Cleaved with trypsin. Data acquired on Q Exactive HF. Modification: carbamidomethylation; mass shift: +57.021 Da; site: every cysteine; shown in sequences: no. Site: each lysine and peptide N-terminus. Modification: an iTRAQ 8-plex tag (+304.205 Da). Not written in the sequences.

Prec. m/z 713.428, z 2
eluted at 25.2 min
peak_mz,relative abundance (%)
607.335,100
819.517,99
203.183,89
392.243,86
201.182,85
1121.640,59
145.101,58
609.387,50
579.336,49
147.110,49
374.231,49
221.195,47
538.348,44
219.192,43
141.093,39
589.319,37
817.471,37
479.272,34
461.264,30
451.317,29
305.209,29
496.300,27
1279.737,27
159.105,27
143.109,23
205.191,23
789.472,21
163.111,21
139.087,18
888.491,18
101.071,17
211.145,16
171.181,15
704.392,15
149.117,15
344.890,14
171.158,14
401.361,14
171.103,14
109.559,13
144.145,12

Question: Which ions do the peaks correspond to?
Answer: 451.32 (y1 +K); 538.35 (y2 +S); 609.39 (y3 +A); 819.52 (y5 +PL); 392.24 (b1 +S); 479.27 (b2 +S); 607.34 (b3 +Q); 704.39 (b4 +P); 817.47 (b5 +L); 461.26 (b2-H2O); 589.32 (b3-H2O); 579.34 (a3); 789.47 (a5); 211.15 (internal PL); 101.07 (immonium Q)

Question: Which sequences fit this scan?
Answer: SSQPLASK
P(correct): 0.99
Close rivals: none

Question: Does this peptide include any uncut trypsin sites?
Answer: Missed cleavages: none.